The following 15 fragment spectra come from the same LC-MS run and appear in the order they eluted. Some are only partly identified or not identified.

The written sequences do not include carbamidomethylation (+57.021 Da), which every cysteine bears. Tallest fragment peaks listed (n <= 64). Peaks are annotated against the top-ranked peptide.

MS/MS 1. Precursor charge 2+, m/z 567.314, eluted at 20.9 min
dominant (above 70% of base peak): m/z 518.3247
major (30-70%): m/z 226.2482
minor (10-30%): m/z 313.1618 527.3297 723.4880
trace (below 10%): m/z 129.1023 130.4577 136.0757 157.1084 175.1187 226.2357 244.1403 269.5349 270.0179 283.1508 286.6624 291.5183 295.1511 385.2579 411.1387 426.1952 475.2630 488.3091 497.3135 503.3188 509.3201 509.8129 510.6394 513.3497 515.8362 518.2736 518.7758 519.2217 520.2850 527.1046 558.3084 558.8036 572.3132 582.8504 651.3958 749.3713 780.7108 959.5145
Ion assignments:
518.3247 precursor-H3PO4²⁺
723.4880 y6
313.1618 b3-H3PO4
175.1187 y1
558.8036 precursor-NH3²⁺
385.2579 y3
558.3084 precursor-H2O²⁺
411.1387 b3
749.3713 b6
244.1403 b2
959.5145 b8
513.3497 y4
157.1084 y1-H2O
651.3958 b6-H3PO4
Top candidate: RSS(ph)PIKPIR (prob. 0.98)

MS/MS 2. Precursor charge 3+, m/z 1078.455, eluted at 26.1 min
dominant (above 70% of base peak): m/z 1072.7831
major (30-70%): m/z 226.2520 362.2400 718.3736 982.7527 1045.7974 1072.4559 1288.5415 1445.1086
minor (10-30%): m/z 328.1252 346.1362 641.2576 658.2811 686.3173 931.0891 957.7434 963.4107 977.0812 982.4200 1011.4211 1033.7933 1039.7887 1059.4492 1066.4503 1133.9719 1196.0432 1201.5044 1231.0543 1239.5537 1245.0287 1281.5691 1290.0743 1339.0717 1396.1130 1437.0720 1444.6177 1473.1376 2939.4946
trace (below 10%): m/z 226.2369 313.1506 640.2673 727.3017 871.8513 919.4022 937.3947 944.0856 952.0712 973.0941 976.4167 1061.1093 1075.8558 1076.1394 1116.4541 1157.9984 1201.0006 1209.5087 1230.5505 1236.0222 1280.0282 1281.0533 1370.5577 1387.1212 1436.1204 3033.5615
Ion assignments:
1072.7831 precursor-NH3³⁺
718.3736 y7
1045.7974 precursor-H3PO4³⁺
1072.4559 precursor-H2O³⁺
1288.5415 y24²⁺
1445.1086 y27²⁺ M+1
362.2400 y3
1245.0287 y23²⁺
1239.5537 y24-H3PO4²⁺
1339.0717 y25²⁺
1201.5044 y22²⁺
686.3173 y13²⁺
1444.6177 y27²⁺
1290.0743 y25-H3PO4²⁺
346.1362 b5
658.2811 b8
328.1252 b5-H2O
1473.1376 y28²⁺
1196.0432 y23-H3PO4²⁺
641.2576 b8-NH3
1059.4492 y10
313.1506 PNT internal
640.2673 b8-H2O
727.3017 b9-H2O
1209.5087 b25-H3PO4²⁺
937.3947 y17²⁺
1236.0222 y23-H2O²⁺
1280.0282 y24-NH3²⁺
1116.4541 y11
1157.9984 y21²⁺
Top candidate: GGSSGPNTSSSNNNVEEEDRVGSSS(ph)PGSDSKK (prob. 0.75) / GGSSGPNTSSSNNNVEEEDRVGS(ph)SSPGSDSKK (prob. 0.05) / GGSSGPNTSSSNNNVEEEDRVGSS(ph)SPGSDSKK (prob. 0.05)

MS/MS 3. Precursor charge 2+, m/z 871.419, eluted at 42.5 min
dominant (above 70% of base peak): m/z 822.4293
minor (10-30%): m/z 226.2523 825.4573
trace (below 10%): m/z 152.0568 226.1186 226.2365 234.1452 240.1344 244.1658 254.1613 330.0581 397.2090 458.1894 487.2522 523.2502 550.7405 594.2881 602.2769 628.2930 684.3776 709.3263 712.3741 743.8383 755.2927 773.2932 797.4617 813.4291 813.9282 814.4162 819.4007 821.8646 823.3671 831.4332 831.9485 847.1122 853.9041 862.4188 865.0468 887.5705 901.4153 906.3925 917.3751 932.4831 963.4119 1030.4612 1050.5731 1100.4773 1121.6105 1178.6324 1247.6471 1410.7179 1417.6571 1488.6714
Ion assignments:
822.4293 precursor-H3PO4²⁺
825.4573 b8
819.4007 y8-H3PO4
862.4188 precursor-H2O²⁺
917.3751 y8
254.1613 b2
1050.5731 b10
1121.6105 b11
523.2502 y5-H3PO4
712.3741 b7
234.1452 y2
797.4617 a8
709.3263 y13²⁺
594.2881 y6-H3PO4
1488.6714 y14
1247.6471 b13-H3PO4
1178.6324 b12
1410.7179 b14-H3PO4
226.1186 PQ internal
932.4831 y9-H3PO4
397.2090 y3
1030.4612 y9
1417.6571 y13
684.3776 a7
Top candidate: RPASSNVLPQAGS(ph)YSK (prob. 0.99)

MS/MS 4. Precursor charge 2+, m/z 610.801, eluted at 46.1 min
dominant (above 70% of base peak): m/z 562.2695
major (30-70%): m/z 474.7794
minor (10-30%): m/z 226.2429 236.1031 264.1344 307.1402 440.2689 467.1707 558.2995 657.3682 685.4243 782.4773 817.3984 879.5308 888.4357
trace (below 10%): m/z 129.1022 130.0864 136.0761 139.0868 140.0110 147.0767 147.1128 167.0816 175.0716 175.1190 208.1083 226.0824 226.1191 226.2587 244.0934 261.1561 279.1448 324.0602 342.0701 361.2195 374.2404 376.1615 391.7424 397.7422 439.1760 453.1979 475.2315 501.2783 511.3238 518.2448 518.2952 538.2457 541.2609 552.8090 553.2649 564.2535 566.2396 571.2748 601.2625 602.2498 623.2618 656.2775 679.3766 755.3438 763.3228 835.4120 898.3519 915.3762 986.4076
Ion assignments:
474.7794 y9-H3PO4²⁺
685.4243 y6
782.4773 y7
879.5308 y8
440.2689 y8²⁺
129.1022 y1-H2O
391.7424 y7²⁺
175.0716 b2
147.1128 y1
342.0701 b3
374.2404 y3
261.1561 y2
324.0602 b3-H2O
244.0934 b3-H3PO4
147.0767 a2
518.2952 y10-H3PO4²⁺
130.0864 y1-NH3
Top candidate: SSS(ph)PPPTILNK (prob. 0.99)

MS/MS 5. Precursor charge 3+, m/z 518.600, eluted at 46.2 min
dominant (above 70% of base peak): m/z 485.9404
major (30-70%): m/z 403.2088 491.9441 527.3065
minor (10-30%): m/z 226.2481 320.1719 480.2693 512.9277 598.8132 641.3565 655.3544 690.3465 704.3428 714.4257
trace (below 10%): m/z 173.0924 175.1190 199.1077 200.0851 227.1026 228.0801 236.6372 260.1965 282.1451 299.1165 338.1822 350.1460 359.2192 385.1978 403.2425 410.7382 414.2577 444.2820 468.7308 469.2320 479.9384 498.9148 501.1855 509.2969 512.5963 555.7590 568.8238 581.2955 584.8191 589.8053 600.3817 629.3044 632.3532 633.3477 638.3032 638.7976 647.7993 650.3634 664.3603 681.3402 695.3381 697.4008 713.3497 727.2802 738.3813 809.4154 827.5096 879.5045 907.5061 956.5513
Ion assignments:
485.9404 precursor-H3PO4³⁺
527.3065 y9²⁺
403.2088 b3-H3PO4
704.3428 b11²⁺
320.1719 b2
512.9277 precursor-NH3³⁺
655.3544 b11-H3PO4²⁺
598.8132 b10-H3PO4²⁺
714.4257 y6
414.2577 y7²⁺
827.5096 y7
501.1855 b3
647.7993 b10²⁺
512.5963 precursor-H2O³⁺
727.2802 b5
638.7976 b10-H2O²⁺
695.3381 b11-H2O²⁺
629.3044 b5-H3PO4
444.2820 y4
227.1026 PE internal
568.8238 y10-H3PO4²⁺
956.5513 y8
555.7590 b8²⁺
697.4008 y6-NH3
199.1077 PE-CO internal
600.3817 y5
260.1965 y2
Top candidate: RYT(ph)PELNRPSLK (prob. 0.99)

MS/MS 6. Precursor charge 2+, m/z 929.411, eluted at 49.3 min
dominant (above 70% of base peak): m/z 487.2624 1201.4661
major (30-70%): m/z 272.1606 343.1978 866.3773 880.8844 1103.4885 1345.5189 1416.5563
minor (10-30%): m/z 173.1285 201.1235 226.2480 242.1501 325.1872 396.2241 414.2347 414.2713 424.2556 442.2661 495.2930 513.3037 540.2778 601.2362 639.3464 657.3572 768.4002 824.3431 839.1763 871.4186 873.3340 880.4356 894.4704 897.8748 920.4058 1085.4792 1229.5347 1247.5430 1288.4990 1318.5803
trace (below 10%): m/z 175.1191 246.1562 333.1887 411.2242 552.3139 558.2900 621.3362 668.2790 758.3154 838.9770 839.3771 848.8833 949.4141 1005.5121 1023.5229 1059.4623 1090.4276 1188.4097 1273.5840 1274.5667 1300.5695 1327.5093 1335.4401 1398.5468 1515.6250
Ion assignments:
487.2624 y5
1201.4661 y11
866.3773 y8
343.1978 b4
1416.5563 y14
1345.5189 y13
1103.4885 y11-H3PO4
272.1606 b3
442.2661 b5
639.3464 b8-H2O
424.2556 b5-H2O
657.3572 b8
495.2930 b6-H2O
920.4058 precursor-H2O²⁺
1247.5430 y13-H3PO4
1318.5803 y14-H3PO4
201.1235 b2
325.1872 b4-H2O
513.3037 b6
173.1285 a2
1288.4990 y12
601.2362 y11²⁺
768.4002 y8-H3PO4
894.4704 b11-H3PO4
242.1501 VAA internal
414.2713 a5
175.1191 y1
1327.5093 y13-H2O
552.3139 b7-H2O
1515.6250 y15
1273.5840 b14-H3PO4
333.1887 y3
1398.5468 y14-H2O
668.2790 y6
246.1562 y2
949.4141 y9-H3PO4
758.3154 y15²⁺
Top candidate: TVAAVAGSPGT(ph)PTT(ph)PGSAR (prob. 0.95)

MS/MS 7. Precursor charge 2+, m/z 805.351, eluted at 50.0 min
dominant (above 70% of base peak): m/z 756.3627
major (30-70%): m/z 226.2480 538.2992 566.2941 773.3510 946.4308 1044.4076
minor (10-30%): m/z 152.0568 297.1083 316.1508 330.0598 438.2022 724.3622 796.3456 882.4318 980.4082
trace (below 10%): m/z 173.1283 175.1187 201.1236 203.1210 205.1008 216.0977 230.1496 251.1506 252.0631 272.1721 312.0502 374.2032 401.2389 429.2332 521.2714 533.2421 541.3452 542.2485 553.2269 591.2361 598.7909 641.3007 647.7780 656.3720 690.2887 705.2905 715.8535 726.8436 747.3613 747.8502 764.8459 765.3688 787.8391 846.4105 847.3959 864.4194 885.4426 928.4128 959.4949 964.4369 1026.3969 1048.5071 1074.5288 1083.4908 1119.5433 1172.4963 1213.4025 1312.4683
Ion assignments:
756.3627 precursor-H3PO4²⁺
566.2941 b5
946.4308 y10-H3PO4
773.3510 precursor-CH4SO²⁺
1044.4076 y10
538.2992 a5
316.1508 b3
438.2022 y4
796.3456 precursor-H2O²⁺
980.4082 y10-CH4SO
1172.4963 b11
251.1506 LH internal
647.7780 y12²⁺
591.2361 y11²⁺
201.1236 b2
1074.5288 b11-H3PO4
374.2032 y4-CH4SO
846.4105 b9-H3PO4
173.1283 a2
429.2332 b4
553.2269 y5
1083.4908 y11-H3PO4
1026.3969 y10-H2O
598.7909 y12-H3PO4²⁺
959.4949 b10-H3PO4
230.1496 y2-CH4SO
705.2905 y13²⁺
401.2389 a4
542.2485 y11-H3PO4²⁺
Top candidate: SLDLHPGGS(ph)IDGSM(ox)K (prob. 0.99)

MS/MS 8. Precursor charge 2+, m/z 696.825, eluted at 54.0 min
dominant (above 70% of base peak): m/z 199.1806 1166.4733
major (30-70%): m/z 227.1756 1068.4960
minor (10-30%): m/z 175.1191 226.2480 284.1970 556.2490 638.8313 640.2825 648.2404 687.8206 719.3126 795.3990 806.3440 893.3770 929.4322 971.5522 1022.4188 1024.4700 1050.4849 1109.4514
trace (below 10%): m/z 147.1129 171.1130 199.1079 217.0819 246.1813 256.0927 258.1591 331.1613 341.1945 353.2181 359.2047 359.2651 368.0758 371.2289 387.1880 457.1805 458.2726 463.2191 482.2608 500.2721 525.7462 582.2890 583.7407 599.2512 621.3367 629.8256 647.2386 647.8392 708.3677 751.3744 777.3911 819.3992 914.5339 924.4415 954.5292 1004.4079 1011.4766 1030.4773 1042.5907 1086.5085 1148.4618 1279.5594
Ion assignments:
199.1806 a2
1166.4733 y10
227.1756 b2
1068.4960 y10-H3PO4
893.3770 y7
806.3440 y6
640.2825 y11²⁺
284.1970 b3
687.8206 precursor-H2O²⁺
1109.4514 y9
1022.4188 y8
719.3126 y5
795.3990 y7-H3PO4
175.1191 y1
556.2490 y4
1148.4618 y10-H2O
457.1805 y3
359.2047 y3-H3PO4
924.4415 y8-H3PO4
708.3677 y6-H3PO4
647.8392 precursor-H3PO4²⁺
1011.4766 y9-H3PO4
171.1130 LG internal
371.2289 b4
217.0819 SE internal
500.2721 b5
1004.4079 y8-H2O
583.7407 y10²⁺
1279.5594 y11
387.1880 LGSE internal
621.3367 y5-H3PO4
258.1591 y2-H3PO4
458.2726 y4-H3PO4
482.2608 b5-H2O
353.2181 b4-H2O
Top candidate: LLGSESSYVTT(ph)R (prob. 0.75) / LLGSESSYVT(ph)TR (prob. 0.25)

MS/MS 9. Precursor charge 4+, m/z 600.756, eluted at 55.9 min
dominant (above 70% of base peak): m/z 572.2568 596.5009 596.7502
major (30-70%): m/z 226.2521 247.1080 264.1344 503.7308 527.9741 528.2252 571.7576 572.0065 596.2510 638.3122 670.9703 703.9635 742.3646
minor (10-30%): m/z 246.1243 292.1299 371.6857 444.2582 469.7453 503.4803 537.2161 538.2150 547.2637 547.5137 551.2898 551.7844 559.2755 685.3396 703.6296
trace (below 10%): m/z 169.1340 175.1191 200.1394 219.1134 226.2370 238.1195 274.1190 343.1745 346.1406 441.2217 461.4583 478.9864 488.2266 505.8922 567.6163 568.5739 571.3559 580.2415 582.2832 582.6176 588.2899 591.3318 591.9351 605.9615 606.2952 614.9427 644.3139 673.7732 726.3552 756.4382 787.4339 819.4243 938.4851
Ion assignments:
596.5009 precursor-NH3⁴⁺
596.7502 precursor-NH3⁴⁺ M+1
572.2568 DRYH internal
703.9635 y17³⁺ M+1
264.1344 a2
596.2510 precursor-H2O⁴⁺
742.3646 y6
528.2252 y17⁴⁺ M+1
527.9741 y17⁴⁺
703.6296 y17³⁺
469.7453 y8²⁺
371.6857 y6²⁺
292.1299 b2
685.3396 y5
343.1745 y5²⁺
274.1190 b2-H2O
938.4851 y8
441.2217 y3
175.1191 y1
591.9351 y14³⁺
588.2899 y4
Top candidate: QYPAS(ph)PDRYHS(ph)PVGPFHER (prob. 0.80) / QYPAS(ph)PDRY(ph)HSPVGPFHER (prob. 0.05)

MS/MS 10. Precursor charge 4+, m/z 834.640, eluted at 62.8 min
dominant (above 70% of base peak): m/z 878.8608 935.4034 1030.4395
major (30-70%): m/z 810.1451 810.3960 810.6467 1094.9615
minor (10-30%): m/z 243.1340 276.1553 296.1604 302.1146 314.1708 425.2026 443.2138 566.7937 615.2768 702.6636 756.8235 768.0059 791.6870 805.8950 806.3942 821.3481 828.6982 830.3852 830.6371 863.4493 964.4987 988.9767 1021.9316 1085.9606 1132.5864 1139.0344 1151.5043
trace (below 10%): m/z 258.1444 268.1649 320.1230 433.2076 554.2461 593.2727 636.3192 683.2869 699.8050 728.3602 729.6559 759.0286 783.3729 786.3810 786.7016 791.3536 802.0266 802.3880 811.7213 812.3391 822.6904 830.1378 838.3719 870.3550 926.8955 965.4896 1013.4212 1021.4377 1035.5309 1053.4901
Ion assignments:
810.3960 precursor-H3PO4⁴⁺ M+1
810.6467 precursor-H3PO4⁴⁺ M+2
810.1451 precursor-H3PO4⁴⁺
830.3852 precursor-NH3⁴⁺
863.4493 y9
830.6371 precursor-NH3⁴⁺ M+1
964.4987 y10
791.6870 b22³⁺ M+1
1132.5864 y12
566.7937 y12²⁺
830.1378 precursor-H2O⁴⁺
1053.4901 b20-H3PO4²⁺
791.3536 b22³⁺
636.3192 y6
1035.5309 y11
Top candidate: KTDGSTT(ph)PAYAHGQHHSIFSPATGAVSDSSLK (prob. 0.20) / KTDGS(ph)TTPAYAHGQHHSIFSPATGAVSDSSLK (prob. 0.15) / KTDGSTTPAYAHGQHHSIFS(ph)PATGAVSDSSLK (prob. 0.05) / KT(ph)DGSTTPAYAHGQHHSIFSPATGAVSDSSLK (prob. 0.05)

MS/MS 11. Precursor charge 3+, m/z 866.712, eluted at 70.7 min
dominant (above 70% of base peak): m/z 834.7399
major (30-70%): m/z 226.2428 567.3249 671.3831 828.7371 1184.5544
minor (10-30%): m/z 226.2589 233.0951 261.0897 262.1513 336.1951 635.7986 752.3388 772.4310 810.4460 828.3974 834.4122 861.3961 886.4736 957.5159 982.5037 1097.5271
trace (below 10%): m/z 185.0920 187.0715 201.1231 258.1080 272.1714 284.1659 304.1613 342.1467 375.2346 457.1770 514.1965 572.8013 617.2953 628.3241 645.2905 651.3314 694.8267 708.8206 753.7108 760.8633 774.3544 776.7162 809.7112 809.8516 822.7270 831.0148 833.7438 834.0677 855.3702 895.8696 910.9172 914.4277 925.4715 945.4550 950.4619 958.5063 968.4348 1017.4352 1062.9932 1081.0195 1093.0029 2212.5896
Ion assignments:
671.3831 y6
886.4736 y8
262.1513 y2
336.1951 y6²⁺
957.5159 y9
233.0951 a2
772.4310 y7
261.0897 b2
375.2346 y3
628.3241 y12²⁺
514.1965 b5-H2O
342.1467 b3-H2O
645.2905 b6
617.2953 a6
457.1770 b4-H2O
Top candidate: EMVDGIDNSGTGS(ph)PSNANTPQALSR (prob. 0.70) / EMVDGIDNS(ph)GTGSPSNANTPQALSR (prob. 0.15) / EMVDGIDNSGT(ph)GSPSNANTPQALSR (prob. 0.05)

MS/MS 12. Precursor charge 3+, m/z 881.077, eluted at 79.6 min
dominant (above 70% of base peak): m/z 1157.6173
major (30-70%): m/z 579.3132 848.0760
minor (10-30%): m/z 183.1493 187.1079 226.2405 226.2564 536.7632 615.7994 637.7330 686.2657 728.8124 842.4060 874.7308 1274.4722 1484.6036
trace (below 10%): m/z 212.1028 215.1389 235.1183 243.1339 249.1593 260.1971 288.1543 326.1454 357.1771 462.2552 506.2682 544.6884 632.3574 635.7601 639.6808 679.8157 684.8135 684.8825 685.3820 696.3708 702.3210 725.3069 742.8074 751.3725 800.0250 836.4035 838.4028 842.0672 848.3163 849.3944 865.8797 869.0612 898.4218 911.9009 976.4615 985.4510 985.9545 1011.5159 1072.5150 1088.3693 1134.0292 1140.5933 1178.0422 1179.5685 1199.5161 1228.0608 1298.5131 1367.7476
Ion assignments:
1157.6173 y11
579.3132 y11²⁺
1274.4722 b12
187.1079 b2
637.7330 b12²⁺
686.2657 b13²⁺
1484.6036 b14
742.8074 b14²⁺
1228.0608 y23²⁺
1140.5933 y11-NH3
260.1971 y2
288.1543 b3
326.1454 PNN internal
1367.7476 y13
1134.0292 y21²⁺
212.1028 NP internal
462.2552 y4
632.3574 y6
357.1771 b4-H2O
Top candidate: SVTSSSSSGHY(ph)NPIPNNSLAVSDIK (prob. 0.75)

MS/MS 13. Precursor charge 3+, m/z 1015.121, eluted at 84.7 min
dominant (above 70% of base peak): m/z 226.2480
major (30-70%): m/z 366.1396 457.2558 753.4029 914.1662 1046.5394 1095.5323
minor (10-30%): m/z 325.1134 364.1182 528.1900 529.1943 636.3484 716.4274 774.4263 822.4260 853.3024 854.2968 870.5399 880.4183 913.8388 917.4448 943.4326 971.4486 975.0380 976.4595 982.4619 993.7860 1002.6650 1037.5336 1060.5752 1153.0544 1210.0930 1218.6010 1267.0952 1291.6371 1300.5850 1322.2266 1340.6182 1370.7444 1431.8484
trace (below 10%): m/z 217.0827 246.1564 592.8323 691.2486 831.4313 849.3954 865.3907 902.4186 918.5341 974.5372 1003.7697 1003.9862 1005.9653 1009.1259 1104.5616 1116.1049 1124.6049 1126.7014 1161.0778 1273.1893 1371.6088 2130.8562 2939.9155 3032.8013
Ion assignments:
457.2558 y8²⁺
1095.5323 y20²⁺
1046.5394 y20-H3PO4²⁺
753.4029 y14²⁺
982.4619 precursor-H3PO4³⁺
364.1182 b3
854.2968 b7
1153.0544 y21²⁺
1267.0952 y23²⁺
880.4183 y16²⁺
1340.6182 y24²⁺
1291.6371 y24-H3PO4²⁺
993.7860 precursor-CH4SO³⁺
636.3484 y12²⁺
592.8323 y11²⁺
1009.1259 precursor-H2O³⁺
831.4313 y16-H3PO4²⁺
1161.0778 y22-H3PO4²⁺
2130.8562 b19
217.0827 b2
Top candidate: TDM(ox)FNNDPSFVSS(ph)PHSTGIPGSMRPLR (prob. 0.70) / TDM(ox)FNNDPSFVS(ph)SPHSTGIPGSMRPLR (prob. 0.20)

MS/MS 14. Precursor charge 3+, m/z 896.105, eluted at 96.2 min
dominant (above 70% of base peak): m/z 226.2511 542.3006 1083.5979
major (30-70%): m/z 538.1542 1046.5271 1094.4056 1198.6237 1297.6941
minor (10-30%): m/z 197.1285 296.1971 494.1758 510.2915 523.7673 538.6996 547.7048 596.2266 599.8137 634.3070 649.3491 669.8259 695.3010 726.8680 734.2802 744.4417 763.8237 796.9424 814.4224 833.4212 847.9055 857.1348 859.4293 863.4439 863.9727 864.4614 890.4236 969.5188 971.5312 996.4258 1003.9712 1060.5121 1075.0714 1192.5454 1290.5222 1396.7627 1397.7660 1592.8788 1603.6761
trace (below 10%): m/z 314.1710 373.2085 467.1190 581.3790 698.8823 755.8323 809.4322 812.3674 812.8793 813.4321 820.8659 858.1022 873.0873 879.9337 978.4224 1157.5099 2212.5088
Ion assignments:
1083.5979 y9
542.3006 y9²⁺
1198.6237 y10
538.1542 b5
1094.4056 b11
1297.6941 y11
1075.0714 y20²⁺
1290.5222 b13
197.1285 PV internal
863.4439 precursor-H3PO4³⁺
1592.8788 y14
796.9424 y14²⁺
599.8137 y10²⁺
969.5188 y8-NH3
1397.7660 y12 M+1
744.4417 y6
510.2915 PVVVD internal
1396.7627 y12
649.3491 y11²⁺
1603.6761 b16
296.1971 PVV internal
1192.5454 b13-H3PO4
890.4236 precursor-NH3³⁺
996.4258 b11-H3PO4
734.2802 b7
314.1710 VVD internal
698.8823 y12²⁺
467.1190 PS(ph)SD internal
581.3790 y5
1157.5099 b22²⁺
Top candidate: APS(ph)SDPVDSSAPVVVDPNQYHAILK (prob. 0.55) / APSS(ph)DPVDSSAPVVVDPNQYHAILK (prob. 0.30)

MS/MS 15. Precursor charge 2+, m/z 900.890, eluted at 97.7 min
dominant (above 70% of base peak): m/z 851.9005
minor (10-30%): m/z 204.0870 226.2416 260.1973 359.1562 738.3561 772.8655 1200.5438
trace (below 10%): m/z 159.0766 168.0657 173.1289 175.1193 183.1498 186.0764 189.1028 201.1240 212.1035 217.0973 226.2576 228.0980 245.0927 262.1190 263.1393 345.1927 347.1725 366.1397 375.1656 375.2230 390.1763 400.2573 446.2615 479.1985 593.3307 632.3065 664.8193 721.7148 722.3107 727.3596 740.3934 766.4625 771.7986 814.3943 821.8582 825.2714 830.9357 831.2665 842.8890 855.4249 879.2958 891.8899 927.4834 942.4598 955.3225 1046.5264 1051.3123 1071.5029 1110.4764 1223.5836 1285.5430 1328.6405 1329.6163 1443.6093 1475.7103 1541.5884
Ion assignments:
851.9005 precursor-H3PO4²⁺
260.1973 y2
738.3561 y12²⁺
1200.5438 y10
772.8655 y13-H3PO4²⁺
228.0980 b3-H3PO4
1071.5029 y9
1443.6093 b13-H3PO4
375.2230 y3
942.4598 y8
740.3934 y6
1328.6405 y11
1475.7103 y12
375.1656 b4-H3PO4
446.2615 y4
891.8899 precursor-H2O²⁺
593.3307 y5
722.3107 b13-H3PO4²⁺
1541.5884 b13
1110.4764 b10-H3PO4
159.0766 b2
664.8193 y11²⁺
855.4249 y7
821.8582 y13²⁺
632.3065 b6-H3PO4
Top candidate: SAS(ph)FKEESDFFADLK (prob. 0.99)

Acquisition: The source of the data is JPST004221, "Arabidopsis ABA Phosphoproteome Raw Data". The sample was sourced from Arabidopsis thaliana. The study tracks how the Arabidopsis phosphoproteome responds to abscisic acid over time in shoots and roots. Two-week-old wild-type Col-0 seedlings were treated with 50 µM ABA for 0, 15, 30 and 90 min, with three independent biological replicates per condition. Sample details: strain: Col-0; genotype: wild type; material: shoot; treatment: abscisic acid (ABA); dose: 50 µM; time: 90 min; extract: phosphopeptide enrichment (HAMMOC). Protease for the digest: trypsin. Fragment spectra were generated by HCD and measured on Q Exactive.